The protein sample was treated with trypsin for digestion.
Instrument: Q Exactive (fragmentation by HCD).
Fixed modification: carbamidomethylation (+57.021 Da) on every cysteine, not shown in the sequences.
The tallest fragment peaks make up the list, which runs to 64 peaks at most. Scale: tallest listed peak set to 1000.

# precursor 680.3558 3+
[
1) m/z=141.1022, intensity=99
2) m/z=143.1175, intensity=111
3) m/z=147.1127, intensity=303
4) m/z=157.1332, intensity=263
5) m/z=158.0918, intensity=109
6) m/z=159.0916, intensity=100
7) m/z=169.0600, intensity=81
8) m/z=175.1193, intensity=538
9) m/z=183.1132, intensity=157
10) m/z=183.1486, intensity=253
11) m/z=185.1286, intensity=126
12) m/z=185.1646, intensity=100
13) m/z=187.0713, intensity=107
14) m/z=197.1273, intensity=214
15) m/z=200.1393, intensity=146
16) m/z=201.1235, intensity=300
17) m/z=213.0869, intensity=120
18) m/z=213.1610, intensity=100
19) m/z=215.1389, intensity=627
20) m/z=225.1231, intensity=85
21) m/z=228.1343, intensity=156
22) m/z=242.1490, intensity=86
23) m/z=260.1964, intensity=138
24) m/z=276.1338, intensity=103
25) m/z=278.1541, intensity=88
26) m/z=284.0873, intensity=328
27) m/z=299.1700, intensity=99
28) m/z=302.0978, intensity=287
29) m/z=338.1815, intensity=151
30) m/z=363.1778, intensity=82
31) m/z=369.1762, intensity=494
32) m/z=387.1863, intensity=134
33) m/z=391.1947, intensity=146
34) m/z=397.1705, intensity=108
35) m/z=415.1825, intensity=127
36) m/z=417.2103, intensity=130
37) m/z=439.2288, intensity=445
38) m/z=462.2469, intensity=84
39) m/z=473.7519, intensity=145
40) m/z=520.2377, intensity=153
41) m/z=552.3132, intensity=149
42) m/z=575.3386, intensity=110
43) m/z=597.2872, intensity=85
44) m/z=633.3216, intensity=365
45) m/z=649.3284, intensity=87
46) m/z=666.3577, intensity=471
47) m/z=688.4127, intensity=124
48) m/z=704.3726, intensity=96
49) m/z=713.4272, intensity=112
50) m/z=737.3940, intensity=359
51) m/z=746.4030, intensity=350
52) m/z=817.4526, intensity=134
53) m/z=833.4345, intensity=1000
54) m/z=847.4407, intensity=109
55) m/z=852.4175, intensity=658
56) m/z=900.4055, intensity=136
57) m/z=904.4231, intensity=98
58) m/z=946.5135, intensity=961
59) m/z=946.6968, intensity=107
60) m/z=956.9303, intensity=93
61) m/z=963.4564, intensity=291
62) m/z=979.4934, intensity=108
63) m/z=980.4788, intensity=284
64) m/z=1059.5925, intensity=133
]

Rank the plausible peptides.
LPQHVLEELQDANITYR (secure, 98%)

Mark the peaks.
175.1193 [y_1], 338.1815 [y_2], 439.2288 [y_3], 552.3132 [y_4], 666.3577 [y_5], 737.3940 [y_6], 852.4175 [y_7], 980.4788 [y_8], 688.4127 [b_6], 817.4526 [b_7], 473.7519 [b_8^2], 1059.5925 [b_9], 158.0918 [y_1-NH3], 649.3284 [y_5-NH3], 963.4564 [y_8-NH3], 183.1486 [a_2], 299.1700 [int(ANI)], 363.1778 [int(PQH)], 462.2469 [int(PQHV)], 704.3726 [int(PQHVLE)]